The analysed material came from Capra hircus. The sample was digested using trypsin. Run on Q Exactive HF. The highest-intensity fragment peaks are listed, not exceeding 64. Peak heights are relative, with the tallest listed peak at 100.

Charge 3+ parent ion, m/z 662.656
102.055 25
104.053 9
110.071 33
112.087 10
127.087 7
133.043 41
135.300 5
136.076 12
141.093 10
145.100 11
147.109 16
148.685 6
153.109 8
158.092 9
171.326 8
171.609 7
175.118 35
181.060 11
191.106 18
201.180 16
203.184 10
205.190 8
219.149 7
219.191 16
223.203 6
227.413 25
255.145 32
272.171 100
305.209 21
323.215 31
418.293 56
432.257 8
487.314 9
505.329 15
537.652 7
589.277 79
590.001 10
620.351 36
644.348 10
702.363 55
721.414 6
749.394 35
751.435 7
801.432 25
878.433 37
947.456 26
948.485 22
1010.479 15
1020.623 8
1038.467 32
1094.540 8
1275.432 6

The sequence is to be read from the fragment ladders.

The precursor m/z of 662.656 at charge 3+ translates to a neutral mass of 1984.946 Da.

Reading the y ions from the C-terminus, with water plus a proton (19.018) as the start:
y1 175.118: +156.100 = R
y2 272.171: +97.053 = P
y(n) 589.277: +317.106 = a gap that fits M + W (order open)
y(n) 702.363: +113.086 = L/I
y(n) 801.432: +99.069 = V
y(n) 948.485: +147.053 = F
From the last y ion up to MH+: 1037.47 = an open gap

b series (read from the N-terminus; start 1.007, a proton):
b1 418.293: +417.286 = L/I with the terminal +304.21
b2 505.329: +87.036 = S
b3 620.351: +115.022 = D
b4 749.394: +129.043 = E
b5 878.433: +129.039 = E
b6 1038.467: +160.034 = C(+57.02)

Reading, N- to C-terminus: (itraq8)-LSDEEC(cam)FVL[317.106 Da]PR (unresolved stretches are given as masses). Read L as L or I.

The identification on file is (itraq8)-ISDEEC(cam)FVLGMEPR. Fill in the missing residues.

317.106 = GME (calculated 317.105)
Calculated mass 1984.954 Da; observed 1984.946 Da.

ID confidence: high, 99%
Annotation: 102.06 imm. E, 104.05 imm. M, 112.09 imm. R-17, 133.04 imm. C(cam), 158.09 y1-17, 175.12 y1, 255.15 y2-17, 272.17 y2, 305.21 tag ion, 418.29 b1, 487.31 b2-18, 505.33 b2, 589.28 y5, 620.35 b3, 702.36 y6, 749.39 b4, 801.43 y7, 878.43 b5, 948.49 y8, 1010.48 a6, 1038.47 b6